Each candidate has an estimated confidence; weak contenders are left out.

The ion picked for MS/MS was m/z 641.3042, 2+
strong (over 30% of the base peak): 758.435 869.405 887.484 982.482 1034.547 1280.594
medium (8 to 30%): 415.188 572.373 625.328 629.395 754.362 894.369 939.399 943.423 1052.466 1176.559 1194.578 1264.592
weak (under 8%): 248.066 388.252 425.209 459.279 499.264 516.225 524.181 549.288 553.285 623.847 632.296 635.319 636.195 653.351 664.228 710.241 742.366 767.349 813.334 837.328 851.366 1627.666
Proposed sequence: SC(cam)FEEGLAIQK (firm, 99%)
PTMs: carbamidomethylation on C2; Formula: C55H88N14O19S; Monoisotopic mass: 1280.6071 Da; Precursor mass error: -10.3 ppm; Explained intensity: 47%; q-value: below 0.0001; Taxon: Periconia digitata
Labelled peaks: y9 1034.547 | y7 758.435 | y8 887.484 | y6 629.395 | y10 1194.578 | b8 894.369 | y5 572.373 | y10-18 1176.559 | prec-18^2 632.296 | b2 248.066 | b6 710.241 | b4 524.181 | y3 388.252

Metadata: Organism(s): Periconia digitata. Recorded for this sample: strain: Y3 (CNCM I-4278); material: mycelium. enzyme=trypsin. The spectra were recorded on timsTOF Pro.